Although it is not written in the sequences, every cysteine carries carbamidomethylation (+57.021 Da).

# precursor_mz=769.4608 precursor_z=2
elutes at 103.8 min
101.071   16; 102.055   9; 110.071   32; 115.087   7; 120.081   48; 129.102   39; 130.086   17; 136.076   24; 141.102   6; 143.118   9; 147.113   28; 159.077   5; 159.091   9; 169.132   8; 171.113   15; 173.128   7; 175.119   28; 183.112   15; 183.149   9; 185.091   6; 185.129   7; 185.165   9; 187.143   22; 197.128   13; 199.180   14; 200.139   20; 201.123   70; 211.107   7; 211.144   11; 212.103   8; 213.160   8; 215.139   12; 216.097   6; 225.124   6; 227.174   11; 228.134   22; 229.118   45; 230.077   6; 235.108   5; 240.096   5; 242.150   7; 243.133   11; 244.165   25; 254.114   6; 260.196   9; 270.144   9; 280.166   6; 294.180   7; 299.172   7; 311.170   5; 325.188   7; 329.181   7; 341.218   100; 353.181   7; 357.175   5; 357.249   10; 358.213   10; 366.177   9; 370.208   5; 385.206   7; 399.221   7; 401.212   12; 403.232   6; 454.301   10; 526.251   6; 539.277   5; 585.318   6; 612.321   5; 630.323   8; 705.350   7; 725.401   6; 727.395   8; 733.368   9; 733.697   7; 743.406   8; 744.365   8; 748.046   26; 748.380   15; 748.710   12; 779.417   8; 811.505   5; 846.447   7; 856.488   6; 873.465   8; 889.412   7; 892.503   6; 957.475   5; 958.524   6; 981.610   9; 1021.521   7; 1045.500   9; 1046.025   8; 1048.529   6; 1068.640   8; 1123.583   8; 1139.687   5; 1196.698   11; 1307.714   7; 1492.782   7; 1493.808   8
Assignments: 147.113 y1; 244.165 y2; 341.218 y3; 454.301 y4; 811.505 y7; 981.610 y9; 1068.640 y10; 1139.687 y11; 1196.698 y12; 229.118 b2; 399.221 b4; 727.395 b8; 129.102 y1-H2O; 130.086 y1-NH3; 211.107 b2-H2O; 539.277 b6-H2O; 201.123 a2; 216.097 internal GAS; 242.150 internal LGA; 329.181 internal LGAS; 358.213 internal LML
Possible identities:
1) DLLGASGLMLLLPPK (90%)
Mods: none
Elemental formula: C71H124N16O19S
Error: +7.9 ppm
Bond coverage: 10 of 14
Protein's organism: Homo sapiens
Measured neutral mass: 1536.907 Da
Order taken from the database: D1-L2, G7-L8, M9-L11

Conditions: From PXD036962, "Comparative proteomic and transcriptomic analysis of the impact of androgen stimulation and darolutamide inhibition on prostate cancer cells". The origin of the sample is Homo sapiens. Androgen-sensitive VCaP prostate cancer cells were stimulated with the synthetic androgen R1881 and treated with the AR antagonist darolutamide, and profiled by label-free proteomics at two time points. The study compares protein responses with transcript responses to androgen stimulation and AR inhibition. Sample details: strain: VCaP; material: prostate cancer cell line. Proteolytic enzyme: trypsin. Fragmentation by HCD; spectra measured on Q Exactive Plus.